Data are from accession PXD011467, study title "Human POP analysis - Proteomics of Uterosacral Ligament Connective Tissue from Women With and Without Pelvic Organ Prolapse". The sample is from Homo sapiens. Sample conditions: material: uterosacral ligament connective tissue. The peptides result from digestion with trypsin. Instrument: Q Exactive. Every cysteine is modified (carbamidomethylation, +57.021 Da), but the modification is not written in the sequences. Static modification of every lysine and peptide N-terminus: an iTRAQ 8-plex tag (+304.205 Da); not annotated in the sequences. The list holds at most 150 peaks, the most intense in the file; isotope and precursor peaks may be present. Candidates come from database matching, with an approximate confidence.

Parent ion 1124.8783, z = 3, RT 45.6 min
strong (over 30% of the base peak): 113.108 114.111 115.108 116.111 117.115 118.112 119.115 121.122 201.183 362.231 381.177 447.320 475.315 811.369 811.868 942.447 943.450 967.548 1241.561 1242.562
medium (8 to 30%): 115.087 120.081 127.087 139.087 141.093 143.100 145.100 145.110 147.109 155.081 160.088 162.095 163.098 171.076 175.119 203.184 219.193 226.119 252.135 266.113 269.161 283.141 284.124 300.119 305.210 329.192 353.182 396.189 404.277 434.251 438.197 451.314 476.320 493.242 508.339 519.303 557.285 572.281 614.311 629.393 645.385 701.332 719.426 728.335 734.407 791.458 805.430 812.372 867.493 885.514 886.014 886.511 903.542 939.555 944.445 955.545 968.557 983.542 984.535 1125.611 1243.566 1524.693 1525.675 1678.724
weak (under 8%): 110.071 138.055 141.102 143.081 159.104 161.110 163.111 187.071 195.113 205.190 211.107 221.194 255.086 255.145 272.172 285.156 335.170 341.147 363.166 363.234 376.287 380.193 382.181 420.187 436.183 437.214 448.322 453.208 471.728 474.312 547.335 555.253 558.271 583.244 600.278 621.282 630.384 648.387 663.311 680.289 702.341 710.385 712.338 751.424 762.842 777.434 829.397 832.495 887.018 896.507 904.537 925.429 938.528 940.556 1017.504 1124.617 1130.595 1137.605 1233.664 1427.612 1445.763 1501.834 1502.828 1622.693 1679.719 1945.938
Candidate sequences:
1. GLPGPP[Oxidation]GAP[Oxidation]GPQGFQGPPGEP[Oxidation]GEP[Oxidation]GASGPMGPR - 0.50
2. GLP[Oxidation]GPPGAP[Oxidation]GPQGFQGPPGEP[Oxidation]GEP[Oxidation]GASGPMGPR - 0.20
The fragments leave the site open.
Measured neutral mass: 3371.613 Da
Assigned peaks (first sequence): 113.108 reporter, 114.111 reporter, 115.108 reporter, 116.111 reporter, 117.115 reporter, 118.112 reporter, 119.115 reporter, 121.122 reporter, 127.087 internal PG-28, 143.081 internal P[Oxidation]G-28, 155.081 internal PG, 171.076 internal P[Oxidation]G, 175.119 y1, 187.071 internal GE, 195.113 internal PP, 211.107 internal PP[Oxidation], 226.119 internal PQ, 252.135 internal PGP, 255.145 y2-17, 266.113 internal PGE-18, 272.172 y2, 283.141 internal GPQ, 284.124 internal PGE, 300.119 internal GEP[Oxidation], 305.210 whole tag, 329.192 y3, 362.231 b1, 363.234 b1 13C, 380.193 internal QGPP, 381.177 internal PPGE, 382.181 internal PPGE 13C, 396.189 internal P[Oxidation]GPQ, 447.320 a2, 448.322 a2 13C, 453.208 internal P[Oxidation]GPQG, 471.728 y10^2, 475.315 b2, 476.320 b2 13C, 493.242 internal PGPP[Oxidation]GA, 557.285 y5, 600.278 internal P[Oxidation]GPQGF, 614.311 y6, 621.282 y13^2, 629.393 b4, 701.332 y7, 702.341 y7 13C, 762.842 y16^2, 811.369 y17^2, 811.868 y17^2 13C, 812.372 y17^2 13C2, 829.397 y9, 896.507 b7, 925.429 y10-17, 939.555 a8, 940.556 a8 13C, 942.447 y10, 943.450 y10 13C, 944.445 y10 13C2, 967.548 b8, 968.557 b8 13C, 1137.605 b10, 1241.561 y13, 1242.562 y13 13C, 1243.566 y13 13C2, 1427.612 y15, 1524.693 y16, 1678.724 y18, 1679.719 y18 13C